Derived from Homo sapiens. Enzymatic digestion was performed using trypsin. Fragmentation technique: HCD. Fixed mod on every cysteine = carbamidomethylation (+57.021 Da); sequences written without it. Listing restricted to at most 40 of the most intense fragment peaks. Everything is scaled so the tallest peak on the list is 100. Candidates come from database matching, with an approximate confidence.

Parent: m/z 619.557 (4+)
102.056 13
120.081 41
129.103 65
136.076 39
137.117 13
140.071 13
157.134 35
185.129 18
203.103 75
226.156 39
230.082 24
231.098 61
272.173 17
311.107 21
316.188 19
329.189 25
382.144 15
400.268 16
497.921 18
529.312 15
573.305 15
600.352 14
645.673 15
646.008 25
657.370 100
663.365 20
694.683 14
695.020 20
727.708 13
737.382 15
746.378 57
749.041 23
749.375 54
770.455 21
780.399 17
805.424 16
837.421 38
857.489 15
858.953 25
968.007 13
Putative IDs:
1. TEYM[Oxidation]AFPKPFESSSSIGAEKPR - very strong
Chemical formula: C110H167N27O36S | Intensity explained: 71% | Bonds covered: 12 of 21 | Protein: Pericentriolar material 1 protein (PCM1, Q15154) | Protein's organism: Homo sapiens | Measured neutral mass: 2474.199 Da
Annotated peaks:
immonium E 102.06
immonium F 120.08
immonium Y 136.08
a2 203.10
internal PK 226.16
b2 231.10
y2 272.17
internal YM[Oxidation] 311.11
y6++ 329.19
internal YM[Oxidation]A 382.14
y3 400.27
y14+++ 497.92
y4 529.31
y5 600.35
y18+++ 645.67
y18+++ M+1 646.01
y6 657.37
y19+++ 694.68
y19+++ M+1 695.02
y14++ 746.38
y20+++ 749.04
y20+++ M+1 749.38
y7 770.46
y8 857.49
y16++ 858.95
y18++ 968.01